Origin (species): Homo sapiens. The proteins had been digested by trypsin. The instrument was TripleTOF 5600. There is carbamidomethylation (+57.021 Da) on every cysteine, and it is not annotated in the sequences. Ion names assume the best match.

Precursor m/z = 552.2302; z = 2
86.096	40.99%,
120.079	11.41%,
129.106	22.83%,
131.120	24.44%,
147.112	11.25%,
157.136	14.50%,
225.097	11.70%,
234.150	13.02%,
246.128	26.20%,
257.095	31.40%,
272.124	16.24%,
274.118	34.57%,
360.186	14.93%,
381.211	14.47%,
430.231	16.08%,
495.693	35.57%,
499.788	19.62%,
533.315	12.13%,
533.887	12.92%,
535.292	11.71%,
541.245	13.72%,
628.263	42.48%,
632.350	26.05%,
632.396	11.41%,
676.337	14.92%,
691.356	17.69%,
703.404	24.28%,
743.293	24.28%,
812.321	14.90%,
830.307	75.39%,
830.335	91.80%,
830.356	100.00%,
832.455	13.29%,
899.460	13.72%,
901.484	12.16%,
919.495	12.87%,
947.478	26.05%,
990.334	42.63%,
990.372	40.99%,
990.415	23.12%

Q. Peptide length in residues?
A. It has 9 residues.

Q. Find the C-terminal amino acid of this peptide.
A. K (lysine).

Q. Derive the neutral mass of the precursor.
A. Applying (m/z − 1.00728) × 2 yields 1102.446 Da.

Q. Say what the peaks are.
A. 86.10 immonium L/I, 120.08 immonium F, 147.11 y1, 234.15 y2, 246.13 a2, 274.12 b2, 381.21 y3, 495.69 y8^2, 541.25 y4, 743.29 y6, 812.32 y7-18, 830.34 y7, 990.37 y8

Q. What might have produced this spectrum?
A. LCSDSCFSK
Assignment confidence: confident

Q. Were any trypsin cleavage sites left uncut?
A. No.

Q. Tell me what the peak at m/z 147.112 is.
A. Ion: y1. m/z: 147.112. Corresponds to the last residue (K), charge 1+.

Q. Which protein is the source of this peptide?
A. Zinc finger MYM-type protein 3 (ZMYM3, Q14202), residues 431 to 439.

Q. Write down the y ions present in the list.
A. y1, y2, y3, y4, y6, y7 and y8.